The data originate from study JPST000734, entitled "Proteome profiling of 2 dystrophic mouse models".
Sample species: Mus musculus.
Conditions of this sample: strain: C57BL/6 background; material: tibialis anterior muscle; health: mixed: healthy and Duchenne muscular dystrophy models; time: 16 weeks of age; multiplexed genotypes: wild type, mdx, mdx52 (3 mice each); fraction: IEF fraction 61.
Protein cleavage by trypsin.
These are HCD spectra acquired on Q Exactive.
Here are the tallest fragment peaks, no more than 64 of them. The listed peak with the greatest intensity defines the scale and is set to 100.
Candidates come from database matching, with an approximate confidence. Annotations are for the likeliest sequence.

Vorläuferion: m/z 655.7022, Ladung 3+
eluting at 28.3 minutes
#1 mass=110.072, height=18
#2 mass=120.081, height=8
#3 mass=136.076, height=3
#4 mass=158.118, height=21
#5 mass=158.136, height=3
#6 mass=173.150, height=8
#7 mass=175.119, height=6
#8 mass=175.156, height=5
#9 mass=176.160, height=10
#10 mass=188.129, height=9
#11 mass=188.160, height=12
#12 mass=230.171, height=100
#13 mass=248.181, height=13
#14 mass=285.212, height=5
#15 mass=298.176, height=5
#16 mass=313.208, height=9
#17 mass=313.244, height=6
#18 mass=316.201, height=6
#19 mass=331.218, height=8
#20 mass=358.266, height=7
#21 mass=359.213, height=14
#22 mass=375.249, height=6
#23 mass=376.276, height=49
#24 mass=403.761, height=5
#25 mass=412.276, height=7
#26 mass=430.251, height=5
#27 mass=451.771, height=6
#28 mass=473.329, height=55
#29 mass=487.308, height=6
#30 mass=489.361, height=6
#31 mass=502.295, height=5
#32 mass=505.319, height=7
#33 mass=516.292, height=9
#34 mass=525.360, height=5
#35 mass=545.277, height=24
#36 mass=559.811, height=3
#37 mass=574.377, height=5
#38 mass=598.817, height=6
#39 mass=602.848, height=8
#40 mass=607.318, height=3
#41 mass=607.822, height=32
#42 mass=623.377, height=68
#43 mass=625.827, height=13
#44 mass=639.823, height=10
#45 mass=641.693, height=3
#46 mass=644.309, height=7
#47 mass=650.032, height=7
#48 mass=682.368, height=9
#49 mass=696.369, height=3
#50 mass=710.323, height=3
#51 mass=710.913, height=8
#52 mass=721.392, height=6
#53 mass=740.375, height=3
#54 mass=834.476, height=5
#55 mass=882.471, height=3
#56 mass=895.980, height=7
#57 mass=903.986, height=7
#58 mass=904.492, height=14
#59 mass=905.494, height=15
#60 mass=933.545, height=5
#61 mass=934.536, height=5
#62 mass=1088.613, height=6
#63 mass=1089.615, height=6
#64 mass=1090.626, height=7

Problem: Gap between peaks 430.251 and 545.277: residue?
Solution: The gap is 115.026, which matches aspartate (D), residue mass 115.027.

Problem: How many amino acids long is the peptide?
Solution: Residues: 11.

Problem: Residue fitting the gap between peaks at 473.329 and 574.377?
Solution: The residue mass of threonine (T) is 101.048, which matches the gap of 101.048.

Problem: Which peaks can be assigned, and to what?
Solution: y1 376.276; y2 473.329; y3 574.377; y8^2 710.913; b1 359.213; b2 430.251; b3 545.277; b4^2 451.771; b5^2 516.292; b6^2 559.811; b7^2 639.823; b8^2 696.369; y1-18 358.266; a1 331.218; parent-17^3 650.032; intact tag 230.171

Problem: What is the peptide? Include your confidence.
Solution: (+229.16)-EADK(+229.16)ESC(+57.02)LTPK(+229.16) 0.99

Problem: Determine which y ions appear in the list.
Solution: y1, y2, y3 and y8.